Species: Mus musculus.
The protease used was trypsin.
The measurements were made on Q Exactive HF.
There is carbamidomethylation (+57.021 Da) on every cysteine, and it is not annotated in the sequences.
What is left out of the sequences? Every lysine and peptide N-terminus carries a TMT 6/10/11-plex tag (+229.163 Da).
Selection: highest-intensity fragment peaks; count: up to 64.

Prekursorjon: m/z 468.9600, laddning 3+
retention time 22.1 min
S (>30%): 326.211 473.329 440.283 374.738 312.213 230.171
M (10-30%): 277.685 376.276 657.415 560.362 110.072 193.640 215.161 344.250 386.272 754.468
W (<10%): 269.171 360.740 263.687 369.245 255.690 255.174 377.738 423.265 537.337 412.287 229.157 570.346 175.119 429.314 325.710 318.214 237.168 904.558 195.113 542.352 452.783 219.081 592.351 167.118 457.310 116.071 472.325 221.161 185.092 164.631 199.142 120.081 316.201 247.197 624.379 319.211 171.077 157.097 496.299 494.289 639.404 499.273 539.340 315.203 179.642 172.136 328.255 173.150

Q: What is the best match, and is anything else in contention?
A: RAPPPPSPK
Confidence in the match: strong, 90%

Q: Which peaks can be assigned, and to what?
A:
internal PS-CO	157.097
internal PP-CO	167.118
internal PS	185.092
b1++	193.640
internal PP	195.113
b2++	229.157
tag ion	230.171
y2++	237.168
b3-NH3++	269.171
b3++	277.685
b4++	326.211
b5++	374.738
y1	376.276
y5++	377.738
b1	386.272
b6++	423.265
a2	429.314
b2-NH3	440.283
b2	457.310
y2	473.329
b3-NH3	537.337
y3-H2O	542.352
y3	560.362
y4-H2O	639.404
y4	657.415
y5	754.468

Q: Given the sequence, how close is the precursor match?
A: The expected m/z is 468.9624, making the error -5.2 ppm.

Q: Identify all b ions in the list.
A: b1, b2, b3, b4, b5 and b6.

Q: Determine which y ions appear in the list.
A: y1, y2, y3, y4 and y5.

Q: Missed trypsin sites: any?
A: It contains 1, located after R1.